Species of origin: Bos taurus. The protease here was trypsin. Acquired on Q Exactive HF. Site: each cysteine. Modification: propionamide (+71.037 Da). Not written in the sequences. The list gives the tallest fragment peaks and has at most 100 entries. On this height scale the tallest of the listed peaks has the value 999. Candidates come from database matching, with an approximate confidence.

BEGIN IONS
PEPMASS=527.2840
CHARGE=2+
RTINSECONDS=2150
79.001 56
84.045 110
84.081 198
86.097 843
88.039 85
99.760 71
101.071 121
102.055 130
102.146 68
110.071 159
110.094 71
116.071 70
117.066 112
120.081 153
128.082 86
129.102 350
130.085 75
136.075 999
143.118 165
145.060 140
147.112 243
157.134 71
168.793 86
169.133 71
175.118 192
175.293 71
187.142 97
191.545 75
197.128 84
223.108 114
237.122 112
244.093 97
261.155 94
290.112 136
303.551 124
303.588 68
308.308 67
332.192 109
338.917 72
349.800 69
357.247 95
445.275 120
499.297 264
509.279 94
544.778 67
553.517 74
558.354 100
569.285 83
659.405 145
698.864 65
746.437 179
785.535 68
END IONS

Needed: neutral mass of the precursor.
A neutral mass of 1052.553 Da follows from (m/z − 1.00728) × 2.

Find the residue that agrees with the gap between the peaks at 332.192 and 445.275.
The interval measures 113.083 and matches leucine or isoleucine (L/I), residue mass 113.084.

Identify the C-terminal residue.
Lysine [K].

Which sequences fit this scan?
GSYSTLLANK [0.99]

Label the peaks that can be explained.
* 147.112 = y1
* 261.155 = y2
* 332.192 = y3
* 445.275 = y4
* 558.354 = y5
* 659.405 = y6
* 746.437 = y7
* 145.060 = b2
* 129.102 = y1-H2O
* 130.085 = y1-NH3
* 290.112 = b3-H2O
* 117.066 = a2
* 84.081 = K-NH3 immonium
* 86.097 = L/I immonium
* 136.075 = Y immonium

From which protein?
Multidrug resistance-associated protein 1 (ABCC2, A0A3Q1NLJ8), residues 843 to 852.

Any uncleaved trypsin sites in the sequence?
Count: 0.